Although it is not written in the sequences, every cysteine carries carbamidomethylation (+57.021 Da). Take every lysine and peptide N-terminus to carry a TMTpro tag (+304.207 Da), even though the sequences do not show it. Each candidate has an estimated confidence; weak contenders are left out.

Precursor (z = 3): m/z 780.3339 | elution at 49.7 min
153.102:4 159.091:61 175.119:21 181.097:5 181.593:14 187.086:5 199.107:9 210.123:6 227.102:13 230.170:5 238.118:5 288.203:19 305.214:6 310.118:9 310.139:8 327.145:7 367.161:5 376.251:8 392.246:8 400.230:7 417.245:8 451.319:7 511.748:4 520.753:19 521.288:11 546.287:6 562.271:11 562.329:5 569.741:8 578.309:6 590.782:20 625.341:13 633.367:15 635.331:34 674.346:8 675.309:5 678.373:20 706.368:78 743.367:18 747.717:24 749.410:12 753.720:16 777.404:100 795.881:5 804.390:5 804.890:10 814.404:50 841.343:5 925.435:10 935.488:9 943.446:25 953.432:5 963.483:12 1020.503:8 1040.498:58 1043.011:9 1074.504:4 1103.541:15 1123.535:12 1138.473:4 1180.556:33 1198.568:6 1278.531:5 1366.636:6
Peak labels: 175.119 = y1 | 288.203 = y2 | 417.245 = y3 | 546.287 = y4 | 674.346 = y5 | 841.343 = y6 | 1138.473 = y9 | 569.741 = y9++ | 392.246 = b1 | 521.288 = b2 | 578.309 = b3 | 635.331 = b4 | 706.368 = b5 | 777.404 = b6 | 963.483 = b7 | 1020.503 = b8 | 743.367 = y6-H3PO4 | 814.404 = y7-H3PO4 | 943.446 = y8-H3PO4 | 1040.498 = y9-H3PO4 | 520.753 = y9-H3PO4++ | 1278.531 = y11-H3PO4 | 1103.541 = b9-H3PO4 | 678.373 = a5 | 749.410 = a6 | 935.488 = a7 | 199.107 = internal PE-CO | 227.102 = internal PE | 159.091 = imm W | 305.214 = cleaved tag
Proposed sequence: SEGGAAWGT[+79.9663]PEAS[+79.9663]QEELR, probability 99%
Calculated mass: 2337.9840 Da
Mass error: -1.8 ppm
Explained intensity: 68%
Backbone bonds with an ion: 15 of 17
Organism: Mus musculus
Order not shown by the fragments: P10-A12

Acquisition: Organism(s): Mus musculus. Conditions of this sample: strain: Collaborative Cross strains (mixed in multiplex); material: heart; treatment: fasted 6 hours; extract: Fe-NTA phosphopeptide enrichment; multiplexed samples: male and female mice of 58 Collaborative Cross strains plus pooled reference. For digestion, trypsin was used. How were the ions fragmented? By HCD.